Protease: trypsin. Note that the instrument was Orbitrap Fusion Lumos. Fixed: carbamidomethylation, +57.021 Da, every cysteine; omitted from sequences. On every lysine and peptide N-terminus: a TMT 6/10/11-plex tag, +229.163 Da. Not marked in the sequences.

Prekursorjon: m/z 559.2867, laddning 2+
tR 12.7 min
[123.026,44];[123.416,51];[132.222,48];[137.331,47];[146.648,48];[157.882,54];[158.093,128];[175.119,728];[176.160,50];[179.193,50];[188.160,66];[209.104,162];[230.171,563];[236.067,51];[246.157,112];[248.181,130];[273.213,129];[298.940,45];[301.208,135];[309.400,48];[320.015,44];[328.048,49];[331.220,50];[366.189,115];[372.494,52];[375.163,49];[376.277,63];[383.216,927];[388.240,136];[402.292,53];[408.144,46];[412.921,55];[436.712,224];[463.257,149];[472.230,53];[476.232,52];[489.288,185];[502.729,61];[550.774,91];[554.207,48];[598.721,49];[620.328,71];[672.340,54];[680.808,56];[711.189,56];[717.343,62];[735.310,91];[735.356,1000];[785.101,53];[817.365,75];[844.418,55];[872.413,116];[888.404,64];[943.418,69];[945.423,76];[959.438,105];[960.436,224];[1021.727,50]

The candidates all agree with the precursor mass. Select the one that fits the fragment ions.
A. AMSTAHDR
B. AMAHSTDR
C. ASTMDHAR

The answer is C, ASTMDHAR. Matches (b and y ions) = 5 for A, 4 for B and 12 for C.

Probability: 99%
Peak labels: {"158.093": "y1-NH3", "175.119": "y1", "209.104": "internal HA", "230.171": "cleaved tag", "246.157": "y2", "273.213": "a1", "301.208": "b1", "366.189": "y3-NH3", "383.216": "y3", "388.240": "b2", "436.712": "b6 2+", "472.230": "b7 2+", "489.288": "b3", "550.774": "precursor-NH3 2+", "620.328": "b4", "717.343": "b5-H2O", "735.356": "b5", "817.365": "y7", "844.418": "a6", "872.413": "b6"}